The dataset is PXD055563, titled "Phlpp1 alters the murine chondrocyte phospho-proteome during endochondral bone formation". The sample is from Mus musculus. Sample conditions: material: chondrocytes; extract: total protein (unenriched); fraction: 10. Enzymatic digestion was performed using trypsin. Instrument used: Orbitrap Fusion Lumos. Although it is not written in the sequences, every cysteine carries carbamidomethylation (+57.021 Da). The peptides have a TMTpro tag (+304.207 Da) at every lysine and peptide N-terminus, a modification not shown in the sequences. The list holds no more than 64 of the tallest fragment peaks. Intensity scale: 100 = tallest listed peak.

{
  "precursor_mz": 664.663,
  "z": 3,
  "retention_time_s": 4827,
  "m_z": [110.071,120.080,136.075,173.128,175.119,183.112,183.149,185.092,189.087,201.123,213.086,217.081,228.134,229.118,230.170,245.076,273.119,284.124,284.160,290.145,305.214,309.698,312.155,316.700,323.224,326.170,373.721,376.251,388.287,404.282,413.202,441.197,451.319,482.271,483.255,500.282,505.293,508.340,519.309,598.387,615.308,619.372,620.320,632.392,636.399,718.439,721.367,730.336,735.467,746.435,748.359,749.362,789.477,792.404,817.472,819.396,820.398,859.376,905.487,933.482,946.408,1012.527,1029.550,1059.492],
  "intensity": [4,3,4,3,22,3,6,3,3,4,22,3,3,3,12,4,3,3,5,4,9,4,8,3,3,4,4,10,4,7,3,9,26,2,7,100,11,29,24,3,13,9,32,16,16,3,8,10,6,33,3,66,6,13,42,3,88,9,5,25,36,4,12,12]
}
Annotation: 175.12 [y1] | 290.15 [y2] | 500.28 [y4] | 615.31 [y5] | 730.34 [y6] | 859.38 [y7] | 946.41 [y8] | 1059.49 [y9] | 376.25 [b1] | 505.29 [b2] | 620.32 [b3] | 749.36 [b4] | 820.40 [b5] | 933.48 [b6] | 273.12 [y2-NH3] | 482.27 [y4-H2O] | 483.26 [y4-NH3] | 721.37 [a4] | 792.40 [a5] | 905.49 [a6] | 173.13 [internal LS-CO] | 183.11 [internal LS-H2O] | 185.09 [internal DP-CO] | 189.09 [internal SE-CO] | 201.12 [internal LS] | 213.09 [internal DP] | 217.08 [internal SE] | 229.12 [internal ID] | 245.08 [internal ED] | 326.17 [internal DPI] | 441.20 [internal DDPI] | 305.21 [whole tag]
Top hit: AEDEALLSEDDPIDR
Confidence: 99%
Other possibilities: none found
Theoretical neutral mass: 1990.9656 Da
Intensity explained: 64%
From protein: Neurogenic locus notch homolog protein 2 (Notch2, O35516)
Position in protein: 1773-1787
Neutral mass: 1990.967 Da
Order not shown by the fragments: P12-I13